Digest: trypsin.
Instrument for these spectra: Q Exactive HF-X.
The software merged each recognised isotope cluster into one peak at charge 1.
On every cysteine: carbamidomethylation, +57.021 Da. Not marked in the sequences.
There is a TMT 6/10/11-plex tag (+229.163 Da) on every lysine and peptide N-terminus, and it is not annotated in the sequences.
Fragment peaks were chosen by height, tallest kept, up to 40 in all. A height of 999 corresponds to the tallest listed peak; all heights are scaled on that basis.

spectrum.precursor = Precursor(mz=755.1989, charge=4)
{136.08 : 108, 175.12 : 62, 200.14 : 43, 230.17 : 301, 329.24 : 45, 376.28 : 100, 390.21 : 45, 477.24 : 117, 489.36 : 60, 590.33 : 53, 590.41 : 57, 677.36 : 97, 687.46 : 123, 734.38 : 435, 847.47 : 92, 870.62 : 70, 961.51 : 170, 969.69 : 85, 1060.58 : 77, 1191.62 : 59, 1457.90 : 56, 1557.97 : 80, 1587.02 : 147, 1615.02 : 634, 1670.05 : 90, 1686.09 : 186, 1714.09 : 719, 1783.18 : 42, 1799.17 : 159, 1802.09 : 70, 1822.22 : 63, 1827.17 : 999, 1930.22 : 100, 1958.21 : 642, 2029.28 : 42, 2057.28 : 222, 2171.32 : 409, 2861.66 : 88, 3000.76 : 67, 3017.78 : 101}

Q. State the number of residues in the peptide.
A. It contains 22 residues.

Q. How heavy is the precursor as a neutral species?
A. Using (m/z − 1.00728) × 4, the mass is 3016.766 Da.

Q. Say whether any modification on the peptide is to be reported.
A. Nope.

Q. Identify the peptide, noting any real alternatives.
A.
  VQKLSKNEVLMVNIGSLSTGGR (near certain)

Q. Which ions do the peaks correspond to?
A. y1+ at 175.12, y4+ at 390.21, y5+ at 477.24, y6+ at 590.33, y7+ at 677.36, y8+ at 734.38, y9+ at 847.47, y10+ at 961.51, y11+ at 1060.58, y12+ at 1191.62, b1+ at 329.24, b8+ at 1615.02, b9+ at 1714.09, b10+ at 1827.17, b11+ at 1958.21, b12+ at 2057.28, b13+ at 2171.32, a8+ at 1587.02, a9+ at 1686.09, a10+ at 1799.17, a11+ at 1930.22, a12+ at 2029.28, precursor+ at 3017.78, tag ion at 230.17

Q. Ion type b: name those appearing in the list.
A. b1, b8, b9, b10, b11, b12 and b13.

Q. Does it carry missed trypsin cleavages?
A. Missed cleavage count: 2; located after K3 and K6.